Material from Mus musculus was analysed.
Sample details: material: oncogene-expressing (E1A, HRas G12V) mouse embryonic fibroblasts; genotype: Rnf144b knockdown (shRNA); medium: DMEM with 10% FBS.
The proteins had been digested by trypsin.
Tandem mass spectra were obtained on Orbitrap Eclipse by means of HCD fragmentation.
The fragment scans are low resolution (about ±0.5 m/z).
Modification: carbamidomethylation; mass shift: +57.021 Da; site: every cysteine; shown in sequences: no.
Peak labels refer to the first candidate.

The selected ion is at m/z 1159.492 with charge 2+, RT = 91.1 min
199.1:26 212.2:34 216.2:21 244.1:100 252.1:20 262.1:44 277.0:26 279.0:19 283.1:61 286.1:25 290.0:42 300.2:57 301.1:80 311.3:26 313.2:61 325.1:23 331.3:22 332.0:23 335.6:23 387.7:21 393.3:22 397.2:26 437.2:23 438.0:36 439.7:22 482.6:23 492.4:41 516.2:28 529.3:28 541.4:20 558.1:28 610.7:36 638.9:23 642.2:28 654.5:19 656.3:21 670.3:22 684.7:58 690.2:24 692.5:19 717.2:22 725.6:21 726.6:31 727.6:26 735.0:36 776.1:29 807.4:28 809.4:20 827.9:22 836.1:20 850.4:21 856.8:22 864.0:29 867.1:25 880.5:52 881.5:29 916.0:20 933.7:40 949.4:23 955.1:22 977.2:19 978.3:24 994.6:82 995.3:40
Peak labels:
  313.2 y2+ +YM
  850.4 y6+
  244.1 b2+ +NE
  301.1 b3+ +G
  529.3 b5+ +ID
  642.2 b6+ +L
  880.5 b8+ +TH
  994.6 b9+ +N
  735.0 b13++
  283.1 b3-H2O+
  397.2 b4-NH3+
  216.2 a2+
  881.5 b8+ M+1
Top hit: NEGIDLTHNPEFTTCEFYM
Estimated probability: 0.99
Not ruled out: none
Monoisotopic mass: 2316.9667 Da; Share of listed intensity explained: 31%; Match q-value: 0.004; Protein: Lysine--tRNA ligase (Kars1, Q99MN1); Position in protein: 322-340; Neutral mass: 2316.969 Da; Termini: one end was not made by the enzyme